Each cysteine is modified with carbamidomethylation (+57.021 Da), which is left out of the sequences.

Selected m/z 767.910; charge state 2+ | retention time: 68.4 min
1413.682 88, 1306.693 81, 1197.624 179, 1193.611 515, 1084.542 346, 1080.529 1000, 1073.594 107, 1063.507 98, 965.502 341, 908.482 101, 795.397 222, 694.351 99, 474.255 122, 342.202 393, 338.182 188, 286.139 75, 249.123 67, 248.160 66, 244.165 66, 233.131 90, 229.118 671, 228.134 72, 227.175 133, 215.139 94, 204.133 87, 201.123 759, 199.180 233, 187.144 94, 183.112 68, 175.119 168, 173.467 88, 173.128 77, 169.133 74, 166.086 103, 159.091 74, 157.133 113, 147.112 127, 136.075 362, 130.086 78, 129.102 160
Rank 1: DIILN[+0.9840]GLTNLEYR
P(correct): 0.99
Mods: deamidation on N5
Molecular formula: C68H111N17O23
Calculated mass: 1533.8039 Da
Peak identities: 136.075: imm Y; 175.119: y1; 187.144: internal LT-CO; 199.180: internal II-CO; 201.123: a2; 215.139: internal LT; 227.175: internal II; 228.134: internal NL; 229.118: b2; 286.139: internal LN[+0.9840]G; 338.182: y2; 342.202: b3; 694.351: y5; 795.397: y6; 908.482: y7; 965.502: y8; 1063.507: y9-NH3; 1080.529: y9; 1193.611: y10; 1197.624: b11; 1306.693: y11

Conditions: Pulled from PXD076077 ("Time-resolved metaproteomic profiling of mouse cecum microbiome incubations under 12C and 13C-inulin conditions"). The sample was digested using trypsin. Which instrument and fragmentation? Orbitrap Fusion and HCD.